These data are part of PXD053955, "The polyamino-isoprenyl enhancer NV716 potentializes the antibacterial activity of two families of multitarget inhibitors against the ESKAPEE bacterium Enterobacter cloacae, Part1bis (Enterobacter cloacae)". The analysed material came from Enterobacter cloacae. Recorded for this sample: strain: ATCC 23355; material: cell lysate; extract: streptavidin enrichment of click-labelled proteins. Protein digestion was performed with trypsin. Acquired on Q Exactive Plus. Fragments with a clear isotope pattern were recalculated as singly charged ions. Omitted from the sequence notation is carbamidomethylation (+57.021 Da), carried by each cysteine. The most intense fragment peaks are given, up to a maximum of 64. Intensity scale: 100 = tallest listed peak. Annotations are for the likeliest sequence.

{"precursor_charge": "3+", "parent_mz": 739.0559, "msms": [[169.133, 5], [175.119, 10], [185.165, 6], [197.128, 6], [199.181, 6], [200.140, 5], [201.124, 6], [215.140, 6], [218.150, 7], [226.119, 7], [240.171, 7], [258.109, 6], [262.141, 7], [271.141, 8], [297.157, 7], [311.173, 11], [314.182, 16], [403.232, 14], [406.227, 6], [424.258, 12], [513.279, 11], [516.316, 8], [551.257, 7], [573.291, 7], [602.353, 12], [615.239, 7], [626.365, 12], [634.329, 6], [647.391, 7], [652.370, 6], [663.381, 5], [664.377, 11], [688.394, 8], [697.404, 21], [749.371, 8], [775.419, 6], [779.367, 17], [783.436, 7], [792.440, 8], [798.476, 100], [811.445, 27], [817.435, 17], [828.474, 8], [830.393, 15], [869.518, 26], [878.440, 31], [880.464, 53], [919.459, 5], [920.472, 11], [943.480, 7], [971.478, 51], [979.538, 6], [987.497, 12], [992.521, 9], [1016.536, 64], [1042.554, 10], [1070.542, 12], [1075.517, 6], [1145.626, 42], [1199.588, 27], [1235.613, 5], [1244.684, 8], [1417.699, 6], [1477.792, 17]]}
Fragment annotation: 262.141 y2, 602.353 y5, 798.476 y7, 869.518 y8, 1145.626 y10, 1244.684 y11, 513.279 b4, 626.365 b5, 697.404 b6, 811.445 b7, 406.227 b7²⁺, 971.478 b8, 1070.542 b9, 1199.588 b10, 1417.699 b12, 749.371 b13-NH3²⁺, 943.480 a8, 1042.554 a9, 169.133 internal-PV-CO, 197.128 internal-PV, 258.109 internal-QE, 311.173 internal-PVN, 424.258 internal-PVNL, 652.370 internal-PVNLLD
Ranking: {"VRQELANCVEFAPVNLLDK": "99%"}
Mods: only the fixed ones; Elemental formula: C97H159N27O30S; Matched intensity: 48%; Residues whose order the peaks leave open: V1-E4, P13-V14, N15-L17, D18-K19